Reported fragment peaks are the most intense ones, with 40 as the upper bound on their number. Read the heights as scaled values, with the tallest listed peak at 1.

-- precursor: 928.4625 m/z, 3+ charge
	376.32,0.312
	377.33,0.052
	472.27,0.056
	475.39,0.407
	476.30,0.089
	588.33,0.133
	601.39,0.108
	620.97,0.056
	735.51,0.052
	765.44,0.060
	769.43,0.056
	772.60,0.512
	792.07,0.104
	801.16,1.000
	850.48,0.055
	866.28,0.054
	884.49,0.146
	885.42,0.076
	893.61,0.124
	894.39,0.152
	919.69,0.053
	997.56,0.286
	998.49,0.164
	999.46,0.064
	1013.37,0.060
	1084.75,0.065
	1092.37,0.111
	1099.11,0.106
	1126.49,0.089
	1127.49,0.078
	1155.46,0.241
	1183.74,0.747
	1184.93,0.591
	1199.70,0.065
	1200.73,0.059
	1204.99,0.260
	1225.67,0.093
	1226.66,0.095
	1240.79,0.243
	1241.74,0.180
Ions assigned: y1 (376.32), y1+i (377.33), b2 (472.27), y2 (475.39), y2+i (476.30), y3 (588.33), b3 (601.39), b9²⁺ (620.97), y4 (735.51), b5 (769.43), y11²⁺ (772.60), y12-H2O²⁺ (792.07), y12²⁺ (801.16), b6 (884.49), b6+i (885.42), y13²⁺ or b14²⁺ (894.39), y6 or b7 (997.56), y7 (1084.75), y17²⁺ (1092.37), b18²⁺ (1155.46), b8 (1183.74), b8+i (1184.93), y8 (1199.70), y8+i (1200.73), b19²⁺ (1204.99), b9 (1240.79), b9+i (1241.74)
Possible peptides:
  (tmt)-LEEPADLWGPSC(cam)DSM(ox)DFIVK(tmt) [confident]
Theoretical neutral mass: 2782.3600 Da; Precursor mass error: +2.1 ppm; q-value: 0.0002; From protein: ornithine decarboxylase (PAPYR_3716, A0ABQ8UPN6); Protein positions: 327-346; Protein's organism: Paratrimastix pyriformis; Residues the ladder does not order: L1-E2, P4-A5, L7-W8, P10-C12, S14-D16

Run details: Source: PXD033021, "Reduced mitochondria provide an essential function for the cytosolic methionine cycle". The sample comes from Paratrimastix pyriformis. Recorded for this sample: material: cells; tmt channels: differential centrifugation subcellular fractions (LOPIT). Enzymatic digestion was performed using trypsin. Spectra were recorded on Orbitrap Fusion using CID fragmentation. Fragment m/z values are accurate only to about 0.5.